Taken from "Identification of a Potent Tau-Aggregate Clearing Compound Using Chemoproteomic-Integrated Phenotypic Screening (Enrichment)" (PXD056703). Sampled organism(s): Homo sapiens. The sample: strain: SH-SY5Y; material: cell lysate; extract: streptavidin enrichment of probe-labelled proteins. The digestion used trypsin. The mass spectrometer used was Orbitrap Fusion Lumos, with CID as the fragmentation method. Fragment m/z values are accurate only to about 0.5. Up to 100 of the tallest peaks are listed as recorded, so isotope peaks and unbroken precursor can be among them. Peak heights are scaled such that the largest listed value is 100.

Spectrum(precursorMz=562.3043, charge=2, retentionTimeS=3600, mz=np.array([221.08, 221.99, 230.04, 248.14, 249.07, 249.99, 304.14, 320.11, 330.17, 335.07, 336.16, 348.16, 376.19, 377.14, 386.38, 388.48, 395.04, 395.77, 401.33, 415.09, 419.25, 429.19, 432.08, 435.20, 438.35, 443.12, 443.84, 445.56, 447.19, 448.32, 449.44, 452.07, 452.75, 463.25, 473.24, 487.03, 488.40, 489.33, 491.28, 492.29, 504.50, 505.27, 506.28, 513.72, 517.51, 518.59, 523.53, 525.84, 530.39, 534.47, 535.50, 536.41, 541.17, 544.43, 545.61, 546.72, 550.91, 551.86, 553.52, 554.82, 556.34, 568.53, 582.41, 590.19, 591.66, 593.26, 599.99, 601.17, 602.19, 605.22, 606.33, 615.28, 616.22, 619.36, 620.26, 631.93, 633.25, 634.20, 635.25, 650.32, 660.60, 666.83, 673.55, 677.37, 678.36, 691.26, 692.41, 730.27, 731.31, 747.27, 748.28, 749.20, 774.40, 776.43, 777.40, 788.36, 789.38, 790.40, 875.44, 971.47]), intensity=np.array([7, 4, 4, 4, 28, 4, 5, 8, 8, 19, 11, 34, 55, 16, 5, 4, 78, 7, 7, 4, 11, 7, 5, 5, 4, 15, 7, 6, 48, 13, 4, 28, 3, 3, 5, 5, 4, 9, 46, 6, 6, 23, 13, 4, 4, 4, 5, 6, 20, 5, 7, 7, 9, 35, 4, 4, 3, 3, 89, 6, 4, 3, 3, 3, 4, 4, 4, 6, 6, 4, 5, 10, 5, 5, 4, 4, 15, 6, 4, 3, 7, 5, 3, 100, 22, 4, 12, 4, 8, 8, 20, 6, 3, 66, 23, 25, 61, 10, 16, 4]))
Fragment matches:
376.19: y1 +K(tmt)
491.28: y2 +D
677.37: y3 +W
776.43: y4 +V
875.44: y5 +V
249.07: b2 +M(ox)T
348.16: b3 +V
447.19: b4 +V
633.25: b5 +W
748.28: b6 +D
473.24: y2-H2O
330.17: b3-H2O
615.28: b5-H2O
730.27: b6-H2O
221.08: a2
320.11: a3
553.52: precursor-H2O^2
377.14: y1 13C
448.32: b4 13C
492.29: y2 13C
616.22: b5-H2O 13C
634.20: b5 13C
678.36: y3 13C
749.20: b6 13C
777.40: y4 13C
First choice: M(ox)TVVWDK(tmt)
Confidence: 99%
Molecular formula: C48[13C]4H83N10[15N]O14S
Share of listed intensity explained: 50%
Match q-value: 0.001
Observed mass: 1122.594 Da
Stretches of unproven order: M1-T2